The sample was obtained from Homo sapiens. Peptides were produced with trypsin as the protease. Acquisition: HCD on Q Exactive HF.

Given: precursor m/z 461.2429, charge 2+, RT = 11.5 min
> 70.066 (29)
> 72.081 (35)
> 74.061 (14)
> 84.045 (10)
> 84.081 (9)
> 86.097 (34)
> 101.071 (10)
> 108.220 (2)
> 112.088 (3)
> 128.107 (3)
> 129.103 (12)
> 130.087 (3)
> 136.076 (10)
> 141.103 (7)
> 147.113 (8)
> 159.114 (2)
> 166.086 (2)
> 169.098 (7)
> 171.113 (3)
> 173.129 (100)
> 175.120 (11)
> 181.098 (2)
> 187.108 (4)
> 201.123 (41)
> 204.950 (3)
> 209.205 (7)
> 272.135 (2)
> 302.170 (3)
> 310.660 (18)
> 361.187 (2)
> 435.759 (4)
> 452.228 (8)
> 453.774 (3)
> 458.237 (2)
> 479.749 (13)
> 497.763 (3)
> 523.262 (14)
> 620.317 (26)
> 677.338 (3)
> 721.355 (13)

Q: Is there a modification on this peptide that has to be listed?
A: No, there is none to report.

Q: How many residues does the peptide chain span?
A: 8 residues long.

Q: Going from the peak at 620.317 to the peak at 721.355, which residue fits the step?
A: Peak-to-peak difference 101.038; matches threonine (T), residue mass 101.048.

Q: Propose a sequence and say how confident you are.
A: TVTPAYNR
Estimated probability: 0.98

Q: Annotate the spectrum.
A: 70.066 imm. P; 72.081 imm. V; 74.061 a1; 112.088 imm. R-NH3; 136.076 imm. Y; 141.103 PA-CO internal; 169.098 PA internal; 173.129 a2; 175.120 y1; 201.123 b2; 272.135 y2-NH3; 302.170 b3; 310.660 y5^2+; 361.187 y6^2+; 452.228 y3; 523.262 y4; 620.317 y5; 721.355 y6

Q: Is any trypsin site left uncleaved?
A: The peptide contains none.

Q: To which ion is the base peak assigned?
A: The ion observed at m/z 173.129 is a2. It represents the first 2 residues (TV), charge 1+, minus CO.